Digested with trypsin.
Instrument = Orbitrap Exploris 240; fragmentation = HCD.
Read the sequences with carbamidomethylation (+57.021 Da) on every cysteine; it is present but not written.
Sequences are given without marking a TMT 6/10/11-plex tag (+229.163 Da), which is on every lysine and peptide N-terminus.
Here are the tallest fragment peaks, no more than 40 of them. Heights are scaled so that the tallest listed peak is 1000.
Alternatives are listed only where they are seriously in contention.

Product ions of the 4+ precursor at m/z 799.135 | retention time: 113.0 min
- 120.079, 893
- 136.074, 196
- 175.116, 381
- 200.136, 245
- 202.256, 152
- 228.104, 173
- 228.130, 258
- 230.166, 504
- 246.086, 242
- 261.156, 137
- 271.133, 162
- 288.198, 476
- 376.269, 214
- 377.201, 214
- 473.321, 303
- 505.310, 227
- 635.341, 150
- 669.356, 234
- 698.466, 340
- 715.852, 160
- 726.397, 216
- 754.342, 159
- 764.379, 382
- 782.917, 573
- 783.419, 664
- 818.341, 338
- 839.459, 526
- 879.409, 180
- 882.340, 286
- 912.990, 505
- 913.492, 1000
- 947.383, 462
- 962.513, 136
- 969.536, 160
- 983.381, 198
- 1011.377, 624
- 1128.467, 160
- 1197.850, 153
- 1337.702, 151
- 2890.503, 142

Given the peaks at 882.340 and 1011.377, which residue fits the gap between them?
With a residue mass of 129.043, glutamate (E) matches the gap of 129.037.

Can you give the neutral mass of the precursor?
Evaluating 4 × (m/z − 1.00728) gives 3192.511 Da.

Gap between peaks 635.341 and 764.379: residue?
Subtraction gives 129.038, which matches the residue mass of glutamate (E) (129.043).

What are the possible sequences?
M(ox)M(ox)QDDEMNIFINLTKDEFAELR, firm

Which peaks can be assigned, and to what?
imm F 120.08
y1 175.12
NI-CO internal 200.14
NI internal 228.13
whole tag 230.17
MN internal 246.09
IF internal 261.16
y2 288.20
b1 377.20
y5 635.34
y9++ 669.36
y6 764.38
y11++ 782.92
y11++ 13C 783.42
b5-CH4SO 818.34
y12++ 839.46
y7 879.41
b5 882.34
y13++ 912.99
y13++ 13C 913.49
b6-CH4SO 947.38
y14++ 969.54
a6 983.38
b6 1011.38
y9 1337.70

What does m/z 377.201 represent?
The peak at m/z 377.201 comes from b1, that is, the first residue (M), charge 1+.

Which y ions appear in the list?
y1, y2, y5, y6, y7, y9, y11, y12, y13 and y14.

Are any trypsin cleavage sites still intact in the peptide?
1 (after K15).